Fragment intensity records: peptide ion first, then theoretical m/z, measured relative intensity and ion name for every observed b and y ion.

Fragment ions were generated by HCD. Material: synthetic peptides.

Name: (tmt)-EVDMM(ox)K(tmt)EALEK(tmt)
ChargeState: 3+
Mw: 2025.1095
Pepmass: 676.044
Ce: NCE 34
     peak_mz       Height   annotation
--------------------------------------
    359.2128           45           b1
    376.2757           64           y1
    458.2812           18           b2
    505.3183           27           y2
    573.3082          100           b3
    588.3737           18        y6^2+
    618.4024           27           y3
    669.3459            9        b7^2+
    689.4395           36           y4
    704.8644            9        b8^2+
    727.4116           27        y8^2+
    818.4821           18           y5
    834.4592            9       y10^2+
END

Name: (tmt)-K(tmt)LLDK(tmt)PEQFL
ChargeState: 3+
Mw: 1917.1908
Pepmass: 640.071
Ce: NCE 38
     peak_mz       Height   annotation
--------------------------------------
    132.1019            7           y1
    279.1703           13           y2
    294.2177           21        b1^2+
    350.7597           25        b2^2+
    407.2289            2           y3
    407.3018           21        b3^2+
    464.8152          100        b4^2+
    633.3243            6           y5
    643.4442           21        b5^2+
    700.5121            2           b2
    756.4918           10        b7^2+
    813.5963            2           b3
    820.5211           10        b8^2+
    894.0554            1        b9^2+
    928.6232           11           b4
    990.5822           12           y6
   1105.6091            4           y7
   1218.6931            2           y8
   1331.7772            2           y9
END

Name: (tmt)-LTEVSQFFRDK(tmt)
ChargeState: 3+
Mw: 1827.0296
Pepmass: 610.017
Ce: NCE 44
     peak_mz       Height   annotation
--------------------------------------
    324.2055            4        y3^2+
    343.2543           43           b1
    376.2757           92           y1
    397.7397            8        y4^2+
    444.3019           24           b2
    471.2740            6        y5^2+
    491.3027           49           y2
    535.3032            5        y6^2+
    573.3445          100           b3
    578.8193            7        y7^2+
    628.3535           21        y8^2+
    647.4038            3           y3
    669.3744            5        b9^2+
    672.4130           43           b4
    692.8748            8        y9^2+
    726.8879            8       b10^2+
    743.3986           31       y10^2+
    759.4450           25           b5
    794.4722            4           y4
    887.5035           21           b6
    941.5406            4           y5
   1034.5720            7           b7
   1069.5992            2           y6
   1156.6312            8           y7
   1255.6996            5           y8
   1384.7422            2           y9
   1485.7899            2          y10
END

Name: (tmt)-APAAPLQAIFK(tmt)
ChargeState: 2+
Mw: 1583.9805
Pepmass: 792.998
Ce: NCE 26
     peak_mz       Height   annotation
--------------------------------------
    301.2073          100           b1
    376.2757           16           y1
    398.2601            2           b2
    469.2972            9           b3
    523.3442           29           y2
    540.3343           51           b4
    558.8525            4        y8^2+
    636.4282            9           y3
    642.8975           63       y10^2+
    707.4653           10           y4
    750.4711            5           b6
    835.5239            6           y5
    878.5297            7           b7
    948.6080            3           y6
    949.5668            8           b8
   1045.6608           49           y7
   1062.6509           13           b9
   1116.6979            8           y8
   1187.7350            2           y9
   1209.7194            8          b10
   1284.7877           77          y10
END